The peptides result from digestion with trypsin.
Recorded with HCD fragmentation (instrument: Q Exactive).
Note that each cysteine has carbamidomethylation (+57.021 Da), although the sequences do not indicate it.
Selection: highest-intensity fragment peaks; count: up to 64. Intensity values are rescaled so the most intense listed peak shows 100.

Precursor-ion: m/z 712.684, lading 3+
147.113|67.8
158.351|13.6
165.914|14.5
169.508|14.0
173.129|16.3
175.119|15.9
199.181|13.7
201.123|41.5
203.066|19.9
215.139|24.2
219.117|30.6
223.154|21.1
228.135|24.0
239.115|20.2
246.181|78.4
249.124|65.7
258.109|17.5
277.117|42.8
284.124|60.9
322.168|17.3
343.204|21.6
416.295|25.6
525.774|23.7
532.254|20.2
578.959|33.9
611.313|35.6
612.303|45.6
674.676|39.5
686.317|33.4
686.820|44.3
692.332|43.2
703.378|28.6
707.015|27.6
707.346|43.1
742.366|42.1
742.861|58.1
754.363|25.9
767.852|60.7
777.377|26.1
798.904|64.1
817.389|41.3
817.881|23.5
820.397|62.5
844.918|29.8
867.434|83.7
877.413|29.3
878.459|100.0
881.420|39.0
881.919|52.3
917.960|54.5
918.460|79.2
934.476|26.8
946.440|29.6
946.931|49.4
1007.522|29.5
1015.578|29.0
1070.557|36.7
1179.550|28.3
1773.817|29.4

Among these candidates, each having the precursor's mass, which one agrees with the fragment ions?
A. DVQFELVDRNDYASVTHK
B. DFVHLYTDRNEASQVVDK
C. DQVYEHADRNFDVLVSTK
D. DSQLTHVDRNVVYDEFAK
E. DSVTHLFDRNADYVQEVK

Final answer: E, DSVTHLFDRNADYVQEVK. Looking at matched b and y ions, we get 2 for A, 2 for B, 1 for C, 2 for D and 12 for E.

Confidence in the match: confident
What each peak is: y14^2 867.434, y15^2 13C 918.460, y2 246.181, y1 147.113, y13^2 798.904, b3-18 284.124, b13^2 767.852, y12^2 13C 742.861, y15^2 917.960, b15^2 13C 881.919, b12^2 13C 686.820, precursor-17^3 13C 707.346, y12^2 742.366, b14^2 817.389, b15^2 881.420, y10^2 611.313, b12^2 686.317, precursor-17^3 707.015, b2 203.066